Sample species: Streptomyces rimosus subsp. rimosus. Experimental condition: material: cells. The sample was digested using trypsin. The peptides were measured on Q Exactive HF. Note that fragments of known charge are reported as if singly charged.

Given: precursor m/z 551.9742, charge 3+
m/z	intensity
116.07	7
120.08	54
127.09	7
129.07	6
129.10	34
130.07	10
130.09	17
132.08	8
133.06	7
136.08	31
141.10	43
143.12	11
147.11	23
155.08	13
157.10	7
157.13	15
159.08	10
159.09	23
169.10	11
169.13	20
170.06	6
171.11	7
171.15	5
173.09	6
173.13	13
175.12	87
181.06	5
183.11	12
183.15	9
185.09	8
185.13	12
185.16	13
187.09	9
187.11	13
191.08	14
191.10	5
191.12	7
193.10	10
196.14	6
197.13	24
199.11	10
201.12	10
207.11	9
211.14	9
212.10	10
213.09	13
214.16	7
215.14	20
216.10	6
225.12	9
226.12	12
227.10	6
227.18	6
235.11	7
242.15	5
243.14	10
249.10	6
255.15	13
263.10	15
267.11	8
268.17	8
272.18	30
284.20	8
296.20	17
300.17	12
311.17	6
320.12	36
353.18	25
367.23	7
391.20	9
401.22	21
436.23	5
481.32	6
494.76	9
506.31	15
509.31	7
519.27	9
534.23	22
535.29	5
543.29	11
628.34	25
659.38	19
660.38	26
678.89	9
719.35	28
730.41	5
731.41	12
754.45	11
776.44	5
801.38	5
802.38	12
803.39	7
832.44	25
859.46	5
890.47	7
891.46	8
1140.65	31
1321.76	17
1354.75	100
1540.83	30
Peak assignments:
175.12 y1 +R
754.45 y7
506.31 y9(2+) +TR
1140.65 y10 +E
628.34 y11(2+) +D
1354.75 y12 +V
1540.83 y13 +W
300.17 b2 +LW
272.18 a2
159.09 immonium W
Peptide candidates:
1. LWVDETRPLLQGAR [secure]
Modified residues: none
Elemental formula: C74H120N22O21
Monoisotopic mass: 1652.8998 Da
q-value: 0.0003
Source protein: Methylthioribose-1-phosphate isomerase (mtnA, A0ABY3Z553)
Species: Streptomyces rimosus
Residues whose order the peaks leave open: T6-R7, P8-A13